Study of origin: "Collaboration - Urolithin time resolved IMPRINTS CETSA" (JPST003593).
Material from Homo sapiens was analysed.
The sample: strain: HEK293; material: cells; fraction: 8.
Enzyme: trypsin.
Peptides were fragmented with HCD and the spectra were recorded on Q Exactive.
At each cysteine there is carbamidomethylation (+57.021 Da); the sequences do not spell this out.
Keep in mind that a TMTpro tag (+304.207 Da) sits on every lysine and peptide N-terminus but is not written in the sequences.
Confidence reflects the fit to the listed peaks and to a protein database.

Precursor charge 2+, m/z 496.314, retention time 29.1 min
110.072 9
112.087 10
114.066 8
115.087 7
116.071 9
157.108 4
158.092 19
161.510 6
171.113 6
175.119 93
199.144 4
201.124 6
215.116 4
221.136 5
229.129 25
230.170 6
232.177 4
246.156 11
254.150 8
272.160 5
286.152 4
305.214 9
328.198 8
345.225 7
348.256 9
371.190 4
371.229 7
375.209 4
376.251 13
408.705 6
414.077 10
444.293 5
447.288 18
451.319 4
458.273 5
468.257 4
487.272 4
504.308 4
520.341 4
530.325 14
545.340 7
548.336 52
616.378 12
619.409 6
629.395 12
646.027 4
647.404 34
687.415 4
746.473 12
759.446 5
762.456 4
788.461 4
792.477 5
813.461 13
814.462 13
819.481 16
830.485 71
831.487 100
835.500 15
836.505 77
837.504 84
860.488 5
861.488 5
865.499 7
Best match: AATVVAR (99%)
Theoretical neutral mass: 990.6147 Da | Explained intensity: 42%
Ions assigned: 112.087 -> imm(R-NH3); 157.108 -> y(1)-H2O; 158.092 -> y(1)-NH3; 175.119 -> y(1); 229.129 -> y(2)-NH3; 246.156 -> y(2); 254.150 -> internal ATV-H2O; 272.160 -> internal ATV; 305.214 -> intact tag; 328.198 -> y(3)-NH3; 345.225 -> y(3); 348.256 -> a(1); 371.229 -> internal ATVV; 376.251 -> b(1); 444.293 -> y(4); 447.288 -> b(2); 520.341 -> a(3); 530.325 -> b(3)-H2O; 545.340 -> y(5); 548.336 -> b(3); 616.378 -> y(6); 619.409 -> a(4); 629.395 -> b(4)-H2O; 647.404 -> b(4); 746.473 -> b(5)